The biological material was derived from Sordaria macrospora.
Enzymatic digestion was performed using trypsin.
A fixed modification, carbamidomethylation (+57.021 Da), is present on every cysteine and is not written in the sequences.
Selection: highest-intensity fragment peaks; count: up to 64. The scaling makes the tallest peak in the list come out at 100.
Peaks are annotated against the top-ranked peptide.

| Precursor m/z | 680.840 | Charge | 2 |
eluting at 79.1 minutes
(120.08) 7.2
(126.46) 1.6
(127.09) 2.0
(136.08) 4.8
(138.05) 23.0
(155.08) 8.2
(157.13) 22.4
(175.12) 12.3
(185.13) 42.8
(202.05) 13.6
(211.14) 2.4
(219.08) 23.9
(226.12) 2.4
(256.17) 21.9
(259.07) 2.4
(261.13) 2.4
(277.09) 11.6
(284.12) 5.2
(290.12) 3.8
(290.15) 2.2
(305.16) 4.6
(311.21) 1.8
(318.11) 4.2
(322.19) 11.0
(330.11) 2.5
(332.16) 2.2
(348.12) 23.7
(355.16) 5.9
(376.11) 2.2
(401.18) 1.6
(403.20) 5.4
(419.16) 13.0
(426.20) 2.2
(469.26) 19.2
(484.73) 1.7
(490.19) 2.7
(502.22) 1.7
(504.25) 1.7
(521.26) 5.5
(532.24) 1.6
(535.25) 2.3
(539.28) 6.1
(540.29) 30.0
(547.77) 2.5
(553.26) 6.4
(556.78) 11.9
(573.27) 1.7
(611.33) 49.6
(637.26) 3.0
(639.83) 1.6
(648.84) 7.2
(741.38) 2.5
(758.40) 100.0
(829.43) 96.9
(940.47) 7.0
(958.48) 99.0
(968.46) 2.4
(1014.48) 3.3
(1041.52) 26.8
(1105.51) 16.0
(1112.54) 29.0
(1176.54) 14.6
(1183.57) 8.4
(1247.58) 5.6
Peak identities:
- y1 +R, 175.12
- y2 +F, 322.19
- y3 +F, 469.26
- y4 +A, 540.29
- y5 +A, 611.33
- y6 +F, 758.40
- y7 +A, 829.43
- y8 +E, 958.48
- y9 +M(ox), 1105.51
- y9^2+, 553.26
- y10 +A, 1176.54
- y11 +A, 1247.58
- b2 +LA, 185.13
- b3 +A, 256.17
- b4 +M(ox), 403.20
- b5 +E, 532.24
- y2-17, 305.16
- y8-18, 940.47
- y9-64, 1041.52
- y9-64^2+, 521.26
- b6-64, 539.28
- a2, 157.13
- a5, 504.25
- parent-64^2+, 648.84
- AM(ox) internal, 219.08
- M(ox)E-18 internal, 259.07
- M(ox)E internal, 277.09
- AAM(ox) internal, 290.12
- AFA internal, 290.15
- AM(ox)E-18 internal, 330.11
- AM(ox)E internal, 348.12
- AAM(ox)E internal, 419.16
- imm. F, 120.08
Candidates: {"LAAM(ox)EAFAAFFR": "99%"}
Elemental formula: C64H93N15O16S | Calculated mass: 1359.6645 Da | Intensity explained: 81% | Cleavages seen: 11 of 11 | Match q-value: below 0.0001 | Organism: Sordaria macrospora | Neutral mass: 1359.665 Da